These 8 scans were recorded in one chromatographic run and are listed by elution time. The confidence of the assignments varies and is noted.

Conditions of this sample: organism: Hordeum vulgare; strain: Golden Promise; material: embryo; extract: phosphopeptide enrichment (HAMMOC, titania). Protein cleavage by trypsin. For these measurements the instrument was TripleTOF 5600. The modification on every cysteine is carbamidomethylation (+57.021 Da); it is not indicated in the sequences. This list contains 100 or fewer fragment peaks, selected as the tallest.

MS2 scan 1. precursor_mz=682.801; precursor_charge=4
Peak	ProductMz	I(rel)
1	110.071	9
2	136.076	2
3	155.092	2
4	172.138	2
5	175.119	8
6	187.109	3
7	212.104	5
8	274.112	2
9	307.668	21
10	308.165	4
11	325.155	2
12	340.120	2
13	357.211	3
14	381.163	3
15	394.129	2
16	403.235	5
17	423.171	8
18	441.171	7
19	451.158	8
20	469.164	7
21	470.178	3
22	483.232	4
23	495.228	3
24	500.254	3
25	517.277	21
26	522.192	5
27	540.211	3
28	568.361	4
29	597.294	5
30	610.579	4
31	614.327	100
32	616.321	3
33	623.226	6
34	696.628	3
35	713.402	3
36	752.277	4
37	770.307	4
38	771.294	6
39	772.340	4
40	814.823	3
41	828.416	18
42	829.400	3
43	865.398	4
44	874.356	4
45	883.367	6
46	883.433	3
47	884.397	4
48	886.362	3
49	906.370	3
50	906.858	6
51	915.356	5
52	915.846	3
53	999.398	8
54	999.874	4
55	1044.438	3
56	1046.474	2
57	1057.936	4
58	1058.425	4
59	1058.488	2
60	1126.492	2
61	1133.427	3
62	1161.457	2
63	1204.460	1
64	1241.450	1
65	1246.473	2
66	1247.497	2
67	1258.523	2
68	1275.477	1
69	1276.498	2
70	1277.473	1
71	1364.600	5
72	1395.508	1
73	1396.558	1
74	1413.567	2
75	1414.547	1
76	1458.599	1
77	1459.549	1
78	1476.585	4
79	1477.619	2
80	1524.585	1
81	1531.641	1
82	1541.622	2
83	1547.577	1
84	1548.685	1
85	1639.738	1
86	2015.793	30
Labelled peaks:
614.327  y5+
2015.793  b18+
517.277  y4+
307.668  y5++
828.416  y7+
110.071  imm H
175.119  y1+
999.398  b18-H2O++
451.158  b4-H2O+
441.171  a4+
469.164  b4+
883.367  b8+
906.858  b16-NH3++
403.235  y3+
522.192  b5-H2O+
915.356  b16++
212.104  internal PN
597.294  y5-NH3+
1364.600  precursor++
999.874  b18-NH3++
1057.936  b19++
752.277  b7-H2O+
610.579  b16+++
770.307  b7+
713.402  y6+
500.254  y4-NH3+
906.370  b16-H2O++
540.211  b5+
814.823  b14++
136.076  imm Y
1276.498  b11+
1541.622  b13+
1161.457  b10+
1413.567  b12+
1524.585  b13-NH3+
Match: EDSHATEIYDDHQSNSADVPNLDR - 99%

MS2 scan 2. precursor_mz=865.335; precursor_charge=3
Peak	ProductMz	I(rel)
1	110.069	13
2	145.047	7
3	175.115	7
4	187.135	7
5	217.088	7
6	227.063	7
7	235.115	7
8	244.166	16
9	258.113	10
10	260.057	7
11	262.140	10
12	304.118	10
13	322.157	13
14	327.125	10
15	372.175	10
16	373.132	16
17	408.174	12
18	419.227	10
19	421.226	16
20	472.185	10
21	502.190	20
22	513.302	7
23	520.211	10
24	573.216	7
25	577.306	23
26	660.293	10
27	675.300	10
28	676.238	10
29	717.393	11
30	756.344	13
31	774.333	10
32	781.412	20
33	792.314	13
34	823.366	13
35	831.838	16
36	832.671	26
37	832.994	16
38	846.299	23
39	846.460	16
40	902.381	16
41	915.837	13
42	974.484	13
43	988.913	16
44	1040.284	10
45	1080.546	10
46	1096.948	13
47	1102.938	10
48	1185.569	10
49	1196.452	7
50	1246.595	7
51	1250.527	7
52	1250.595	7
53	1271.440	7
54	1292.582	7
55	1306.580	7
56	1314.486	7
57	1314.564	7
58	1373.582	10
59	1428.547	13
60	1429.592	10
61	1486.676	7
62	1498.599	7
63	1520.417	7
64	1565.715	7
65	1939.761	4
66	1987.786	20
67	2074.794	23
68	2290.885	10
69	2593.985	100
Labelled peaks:
2593.985  precursor+
832.671  precursor-H3PO4+++
2074.794  y18+
577.306  y5+
781.412  y7+
502.190  b5-H2O+
1987.786  y17+
831.838  y14++
988.913  y18-H3PO4++
373.132  b4-H2O+
421.226  y3+
110.069  imm H
322.157  y2+
1096.948  y20-H3PO4++
676.238  b7-H2O+
304.118  b3+
520.211  y9-NH3++
774.333  y13-H2O++
2290.885  y20+
1314.564  y11+
1196.452  y21++
Match: SDTSESSAS[Phospho]PHNEECDGFGVVM[Oxidation]R - 70%; or SDTSESS[Phospho]ASPHNEECDGFGVVM[Oxidation]R - 10%; or SDTSES[Phospho]SASPHNEECDGFGVVM[Oxidation]R - 5%
Same sequence; the site is what is uncertain.

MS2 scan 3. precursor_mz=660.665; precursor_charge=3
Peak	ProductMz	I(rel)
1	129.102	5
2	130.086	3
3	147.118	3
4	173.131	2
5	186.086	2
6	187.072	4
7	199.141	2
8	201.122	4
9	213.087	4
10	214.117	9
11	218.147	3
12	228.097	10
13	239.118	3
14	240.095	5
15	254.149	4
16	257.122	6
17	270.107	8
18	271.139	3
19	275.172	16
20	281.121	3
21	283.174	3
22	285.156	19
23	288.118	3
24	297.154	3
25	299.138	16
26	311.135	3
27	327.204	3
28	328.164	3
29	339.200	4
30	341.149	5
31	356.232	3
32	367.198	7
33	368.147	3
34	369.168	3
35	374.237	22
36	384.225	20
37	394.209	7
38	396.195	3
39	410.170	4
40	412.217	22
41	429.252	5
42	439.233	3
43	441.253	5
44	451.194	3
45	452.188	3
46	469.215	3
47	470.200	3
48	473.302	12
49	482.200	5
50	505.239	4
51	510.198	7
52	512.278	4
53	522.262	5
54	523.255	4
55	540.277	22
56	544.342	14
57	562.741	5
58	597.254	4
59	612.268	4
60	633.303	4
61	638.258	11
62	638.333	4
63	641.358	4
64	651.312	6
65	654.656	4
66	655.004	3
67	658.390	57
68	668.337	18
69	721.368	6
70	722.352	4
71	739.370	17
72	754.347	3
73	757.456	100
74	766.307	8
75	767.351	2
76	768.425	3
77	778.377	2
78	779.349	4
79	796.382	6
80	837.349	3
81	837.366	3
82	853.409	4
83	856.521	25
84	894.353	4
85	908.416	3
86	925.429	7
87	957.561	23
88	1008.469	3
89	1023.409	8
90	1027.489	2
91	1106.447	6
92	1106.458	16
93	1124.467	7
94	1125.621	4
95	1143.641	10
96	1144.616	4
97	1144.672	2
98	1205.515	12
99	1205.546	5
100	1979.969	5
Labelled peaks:
757.456  y8+
658.390  y7+
856.521  y9+
957.561  y10+
412.217  b5-H3PO4+
374.237  y4+
540.277  b6-H3PO4+
384.225  internal VVNA
285.156  internal VNA
668.337  b7-H3PO4+
739.370  b8-H3PO4+
299.138  b4-H3PO4+
275.172  y3+
544.342  y6+
473.302  y5+
1205.515  b12-H2O+
638.258  b6+
1143.641  y12+
228.097  b3-H3PO4+
214.117  internal VN
766.307  b7+
270.107  internal GET-H2O
1023.409  b10+
1124.467  b11+
510.198  b5+
925.429  b10-H3PO4+
796.382  b9-H3PO4+
1106.447  b11-H2O+
257.122  internal QQ
129.102  y1-H2O+
482.200  a5+
1979.969  precursor+
187.072  internal GE
641.358  y7-NH3+
1125.621  y12-H2O+
201.122  y2-NH3+
654.656  precursor-H2O+++
327.204  internal AVVG
837.349  b8+
288.118  internal GET
130.086  y1-NH3+
218.147  y2+
186.086  internal NA
Match: TGS[Phospho]ALQQAGETVVNAVVGAK - 60%; or T[Phospho]GSALQQAGETVVNAVVGAK - 35%
Same sequence; the site is what is uncertain.

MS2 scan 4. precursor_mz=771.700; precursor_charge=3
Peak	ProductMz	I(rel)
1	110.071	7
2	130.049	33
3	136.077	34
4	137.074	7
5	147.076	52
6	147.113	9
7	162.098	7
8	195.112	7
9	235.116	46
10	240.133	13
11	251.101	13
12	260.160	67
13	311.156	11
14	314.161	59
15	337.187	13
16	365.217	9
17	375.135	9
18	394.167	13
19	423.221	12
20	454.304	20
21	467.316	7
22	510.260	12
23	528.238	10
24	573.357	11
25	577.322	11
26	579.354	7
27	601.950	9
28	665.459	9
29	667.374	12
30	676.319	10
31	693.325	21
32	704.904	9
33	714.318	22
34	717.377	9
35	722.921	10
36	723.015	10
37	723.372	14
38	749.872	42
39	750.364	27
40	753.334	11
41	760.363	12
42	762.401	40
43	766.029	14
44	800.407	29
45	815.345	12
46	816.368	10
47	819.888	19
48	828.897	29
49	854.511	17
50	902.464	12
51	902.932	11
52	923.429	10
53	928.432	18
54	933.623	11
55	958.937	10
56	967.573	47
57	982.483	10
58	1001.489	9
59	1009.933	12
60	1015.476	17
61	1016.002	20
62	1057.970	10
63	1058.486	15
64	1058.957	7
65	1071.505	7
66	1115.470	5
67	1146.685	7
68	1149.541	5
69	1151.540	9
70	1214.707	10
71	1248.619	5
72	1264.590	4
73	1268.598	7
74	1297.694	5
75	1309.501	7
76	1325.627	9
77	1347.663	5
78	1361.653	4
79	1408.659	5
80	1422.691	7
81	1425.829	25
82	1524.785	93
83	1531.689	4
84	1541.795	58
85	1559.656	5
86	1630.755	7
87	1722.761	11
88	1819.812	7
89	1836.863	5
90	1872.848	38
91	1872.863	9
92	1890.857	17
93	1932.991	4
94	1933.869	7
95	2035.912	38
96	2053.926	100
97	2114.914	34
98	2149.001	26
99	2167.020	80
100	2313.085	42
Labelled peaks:
2053.926  b19+
2167.020  b20+
260.160  y2+
314.161  b3-H2O+
147.076  y1+
235.116  b2+
2313.085  precursor+
749.872  b14++
1872.848  b18-H2O+
2035.912  b19-H2O+
136.077  imm Y
130.049  y1-NH3+
800.407  b15++
828.897  b16++
750.364  precursor-CH4SO+++
2149.001  b20-H2O+
714.318  y6+
693.325  b13++
819.888  b16-H2O++
928.432  y8+
1890.857  b18+
766.029  precursor-NH3+++
251.101  internal SY
423.221  y3+
510.260  y4+
815.345  y7+
110.071  imm H
195.112  internal PP
Match: HPPPPSTGDRDLDITGM[Oxidation]SYIQ - 90%

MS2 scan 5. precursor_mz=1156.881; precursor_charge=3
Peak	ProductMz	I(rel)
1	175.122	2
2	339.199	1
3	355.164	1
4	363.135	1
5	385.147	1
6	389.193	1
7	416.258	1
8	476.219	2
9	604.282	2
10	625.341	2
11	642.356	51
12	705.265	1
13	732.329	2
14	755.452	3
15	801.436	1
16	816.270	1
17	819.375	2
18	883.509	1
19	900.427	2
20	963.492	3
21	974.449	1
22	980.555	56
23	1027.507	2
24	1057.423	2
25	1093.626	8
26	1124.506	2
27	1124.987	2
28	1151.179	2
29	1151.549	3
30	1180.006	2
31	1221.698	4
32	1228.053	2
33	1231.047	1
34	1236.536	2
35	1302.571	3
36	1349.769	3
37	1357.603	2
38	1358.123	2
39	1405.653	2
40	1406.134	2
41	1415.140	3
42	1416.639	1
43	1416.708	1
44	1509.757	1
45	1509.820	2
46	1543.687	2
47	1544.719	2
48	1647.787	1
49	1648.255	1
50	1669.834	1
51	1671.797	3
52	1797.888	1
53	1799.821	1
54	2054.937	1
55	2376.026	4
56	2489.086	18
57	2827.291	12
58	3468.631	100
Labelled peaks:
3468.631  precursor+
980.555  y8+
642.356  y5+
2489.086  b20+
2827.291  b23+
1093.626  y9+
2376.026  b19+
1221.698  y10+
755.452  y6+
963.492  y15++
1671.797  b14+
1302.571  b11+
1349.769  y11+
604.282  b5+
1544.719  y25-H2O++
1543.687  b13+
1180.006  b19-NH3++
1405.653  b23-NH3++
1236.536  b20-NH3++
900.427  b15++
175.122  y1+
476.219  b4+
819.375  b7+
732.329  b6+
1027.507  y16++
625.341  y5-NH3+
1357.603  b22++
1669.834  y13+
363.135  b3+
355.164  internal PEQ
883.509  y7+
1647.787  b27++
1797.888  y14+
1799.821  b15+
1509.757  y12+
416.258  y3+
Match: SQM[Oxidation]LQQSSCHVLQQQCCQQLPQIPEQIR - 50%; or SQM[Oxidation]LQQSSCHVLQQQCCQQLPQIPEQLR - 50%
I/L variants: identical fragment masses.

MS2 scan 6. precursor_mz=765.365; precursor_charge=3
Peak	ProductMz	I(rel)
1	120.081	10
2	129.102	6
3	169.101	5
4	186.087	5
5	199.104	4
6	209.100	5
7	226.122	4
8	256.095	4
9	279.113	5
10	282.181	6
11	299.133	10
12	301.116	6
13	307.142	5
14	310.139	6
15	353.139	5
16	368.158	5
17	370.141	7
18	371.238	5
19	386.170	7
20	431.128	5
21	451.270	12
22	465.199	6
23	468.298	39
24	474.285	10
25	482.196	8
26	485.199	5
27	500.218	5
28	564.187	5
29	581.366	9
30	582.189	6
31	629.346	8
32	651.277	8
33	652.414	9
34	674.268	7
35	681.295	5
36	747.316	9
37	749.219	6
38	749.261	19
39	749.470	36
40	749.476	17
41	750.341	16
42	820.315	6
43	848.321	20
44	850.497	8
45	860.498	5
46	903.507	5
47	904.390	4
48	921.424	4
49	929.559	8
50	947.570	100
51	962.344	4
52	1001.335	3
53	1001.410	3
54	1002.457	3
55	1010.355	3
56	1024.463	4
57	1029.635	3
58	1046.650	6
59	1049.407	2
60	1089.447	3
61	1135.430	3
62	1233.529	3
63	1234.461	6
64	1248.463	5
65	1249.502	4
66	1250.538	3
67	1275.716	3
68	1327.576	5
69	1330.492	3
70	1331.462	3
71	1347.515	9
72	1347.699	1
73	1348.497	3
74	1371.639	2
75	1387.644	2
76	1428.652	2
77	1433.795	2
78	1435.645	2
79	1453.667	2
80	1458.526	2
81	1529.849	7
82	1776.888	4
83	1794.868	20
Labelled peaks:
947.570  y9+
468.298  y4+
749.470  y7+
1794.868  y18+
451.270  y4-NH3+
474.285  y9++
299.133  b3+
652.414  y6+
581.366  y5+
1347.515  b14+
482.196  b5-H2O+
629.346  y13-H2O++
929.559  y9-H2O+
386.170  b4+
1046.650  y10+
282.181  internal PAL
301.116  internal AGGD
485.199  internal PSAGGD
186.087  internal AN
368.158  b4-H2O+
371.238  y3+
500.218  b5+
1248.463  b13+
1776.888  y18-H2O+
921.424  b10-H3PO4+
1275.716  y13+
1330.492  b14-NH3+
1433.795  y15+
Match: [Acetyl]-AANSNPS[Phospho]PSAGGDVPTPALPPVR - 80%; or [Acetyl]-AANSNPSPS[Phospho]AGGDVPTPALPPVR - 20%
Same sequence; the site is what is uncertain.

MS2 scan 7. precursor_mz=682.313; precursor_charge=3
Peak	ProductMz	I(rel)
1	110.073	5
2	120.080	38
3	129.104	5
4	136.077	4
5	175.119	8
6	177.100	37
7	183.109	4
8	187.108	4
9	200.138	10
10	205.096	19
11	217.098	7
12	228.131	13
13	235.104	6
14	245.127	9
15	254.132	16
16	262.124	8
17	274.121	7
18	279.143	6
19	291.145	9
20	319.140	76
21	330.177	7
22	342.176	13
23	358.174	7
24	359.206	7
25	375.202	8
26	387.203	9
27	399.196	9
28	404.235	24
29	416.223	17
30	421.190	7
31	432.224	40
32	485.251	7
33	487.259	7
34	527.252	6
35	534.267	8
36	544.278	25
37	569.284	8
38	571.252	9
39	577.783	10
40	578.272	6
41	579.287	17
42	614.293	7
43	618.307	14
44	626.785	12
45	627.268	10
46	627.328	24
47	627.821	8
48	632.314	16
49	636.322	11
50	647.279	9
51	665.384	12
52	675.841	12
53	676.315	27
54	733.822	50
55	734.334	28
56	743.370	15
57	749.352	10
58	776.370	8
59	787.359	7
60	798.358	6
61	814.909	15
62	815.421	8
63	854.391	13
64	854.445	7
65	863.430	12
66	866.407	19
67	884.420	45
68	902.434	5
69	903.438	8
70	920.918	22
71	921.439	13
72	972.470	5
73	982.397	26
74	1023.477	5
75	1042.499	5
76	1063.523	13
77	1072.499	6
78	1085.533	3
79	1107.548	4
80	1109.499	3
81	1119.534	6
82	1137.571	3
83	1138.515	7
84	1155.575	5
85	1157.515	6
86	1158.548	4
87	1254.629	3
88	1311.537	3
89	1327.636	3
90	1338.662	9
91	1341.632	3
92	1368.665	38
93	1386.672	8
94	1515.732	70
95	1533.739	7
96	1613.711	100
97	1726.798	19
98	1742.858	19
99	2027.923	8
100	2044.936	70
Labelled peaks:
1613.711  y15+
319.140  b3+
1515.732  y15-H3PO4+
733.822  y14++
884.420  y10-H3PO4+
432.224  b4+
120.080  imm F
1368.665  y14-H3PO4+
177.100  a2+
676.315  y13++
982.397  y10+
544.278  y6+
627.328  y13-H3PO4++
920.918  y17++
1726.798  y16+
1742.858  y17-H3PO4+
205.096  b2+
416.223  y4+
579.287  b5+
814.909  y16-H3PO4++
1063.523  b9+
342.176  y3-NH3+
626.785  y12++
577.783  y12-H3PO4++
245.127  y2-NH3+
291.145  a3+
399.196  y4-NH3+
175.119  y1+
776.370  b7-NH3+
375.202  internal FNL
1138.515  y11+
614.293  y7-NH3+
787.359  y9-H3PO4+
487.259  y5+
359.206  y3+
527.252  y6-NH3+
798.358  y15-H2O++
Match: GFNLFDVNRPSS[Phospho]SGAGPSR - 45%; or GFNLFDVNRPS[Phospho]SSGAGPSR - 30%; or GFNLFDVNRPSSS[Phospho]GAGPSR - 25%
Same sequence; the site is what is uncertain.

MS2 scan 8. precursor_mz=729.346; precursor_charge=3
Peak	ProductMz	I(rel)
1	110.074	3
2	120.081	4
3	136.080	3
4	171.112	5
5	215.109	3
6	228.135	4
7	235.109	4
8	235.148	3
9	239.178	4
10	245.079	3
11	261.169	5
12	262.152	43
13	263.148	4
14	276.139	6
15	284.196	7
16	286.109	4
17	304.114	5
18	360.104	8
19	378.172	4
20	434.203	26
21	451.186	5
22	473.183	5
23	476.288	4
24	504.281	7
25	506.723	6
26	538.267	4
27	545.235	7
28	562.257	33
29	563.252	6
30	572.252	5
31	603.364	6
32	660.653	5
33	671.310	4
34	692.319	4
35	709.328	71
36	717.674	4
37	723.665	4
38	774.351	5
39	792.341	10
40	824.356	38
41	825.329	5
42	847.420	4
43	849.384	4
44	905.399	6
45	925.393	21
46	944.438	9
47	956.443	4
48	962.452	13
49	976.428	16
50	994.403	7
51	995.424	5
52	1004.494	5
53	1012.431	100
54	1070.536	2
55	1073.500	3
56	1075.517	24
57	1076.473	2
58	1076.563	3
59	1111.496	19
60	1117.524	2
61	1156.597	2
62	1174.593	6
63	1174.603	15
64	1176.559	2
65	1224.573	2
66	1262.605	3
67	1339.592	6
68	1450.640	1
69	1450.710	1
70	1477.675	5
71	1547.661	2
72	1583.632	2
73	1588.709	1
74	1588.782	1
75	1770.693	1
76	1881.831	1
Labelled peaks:
1012.431  y9+
709.328  y6+
262.152  y2+
824.356  y7+
562.257  y5+
434.203  y4+
1075.517  b10+
925.393  y8+
1111.496  y10+
1174.603  b11+
962.452  b9+
792.341  y14++
944.438  b9-H2O+
360.104  internal DED
284.196  b3+
545.235  y5-NH3+
994.403  y9-H2O+
504.281  b5+
506.723  y9++
1339.592  y12+
171.112  b2+
304.114  internal STD
995.424  y9-NH3+
473.183  internal DEDL
120.081  imm F
723.665  precursor-NH3+++
476.288  a5+
847.420  b8+
245.079  internal DE
1156.597  b11-H2O+
1224.573  y11+
1450.640  y13-H2O+
Match: GILGYVDEDLVSTDFQGDSR - 99%